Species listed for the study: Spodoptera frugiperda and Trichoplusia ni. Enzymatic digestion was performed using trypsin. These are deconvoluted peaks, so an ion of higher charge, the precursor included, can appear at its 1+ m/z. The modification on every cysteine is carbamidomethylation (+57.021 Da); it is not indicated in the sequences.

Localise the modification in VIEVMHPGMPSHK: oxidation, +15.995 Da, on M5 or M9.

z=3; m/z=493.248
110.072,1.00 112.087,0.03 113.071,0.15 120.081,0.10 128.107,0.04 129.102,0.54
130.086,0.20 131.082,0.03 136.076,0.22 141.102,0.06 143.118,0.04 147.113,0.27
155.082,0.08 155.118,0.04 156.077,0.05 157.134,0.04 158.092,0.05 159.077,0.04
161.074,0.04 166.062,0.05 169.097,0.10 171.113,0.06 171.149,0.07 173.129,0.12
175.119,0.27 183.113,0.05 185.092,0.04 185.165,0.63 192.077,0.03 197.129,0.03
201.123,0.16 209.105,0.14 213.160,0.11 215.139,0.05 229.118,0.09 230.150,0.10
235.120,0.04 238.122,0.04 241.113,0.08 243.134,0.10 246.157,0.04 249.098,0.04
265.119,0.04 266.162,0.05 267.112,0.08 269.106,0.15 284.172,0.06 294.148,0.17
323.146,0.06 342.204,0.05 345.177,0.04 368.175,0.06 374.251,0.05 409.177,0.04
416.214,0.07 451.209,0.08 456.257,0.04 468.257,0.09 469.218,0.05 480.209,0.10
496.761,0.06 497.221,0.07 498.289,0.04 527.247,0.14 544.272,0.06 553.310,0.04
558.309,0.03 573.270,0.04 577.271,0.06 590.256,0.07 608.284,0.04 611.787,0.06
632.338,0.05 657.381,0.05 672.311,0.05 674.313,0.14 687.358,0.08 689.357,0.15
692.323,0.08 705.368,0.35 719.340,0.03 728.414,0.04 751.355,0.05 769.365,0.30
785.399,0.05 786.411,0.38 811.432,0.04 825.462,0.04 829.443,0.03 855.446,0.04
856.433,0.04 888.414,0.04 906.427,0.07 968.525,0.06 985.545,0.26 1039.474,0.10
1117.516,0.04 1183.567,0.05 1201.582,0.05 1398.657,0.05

Modification at M9 explains y6 at 672.311, y7 at 769.365 and y8 at 906.427; modification at M5 does not. So it is M9: VIEVMHPGM[Oxidation]PSHK.

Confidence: very high, 99%
Assigned peaks:
110.072,imm(H)
129.102,y1-H2O
130.086,y1-NH3
147.113,y1
185.165,a2
213.160,b2
266.162,y2-H2O
284.172,y2
342.204,b3
368.175,VMH internal
468.257,y4
497.221,EVMH internal
672.311,y6
705.368,y7-CH4SO
751.355,y7-H2O
769.365,y7
888.414,y8-H2O
906.427,y8
1201.582,y11-CH4SO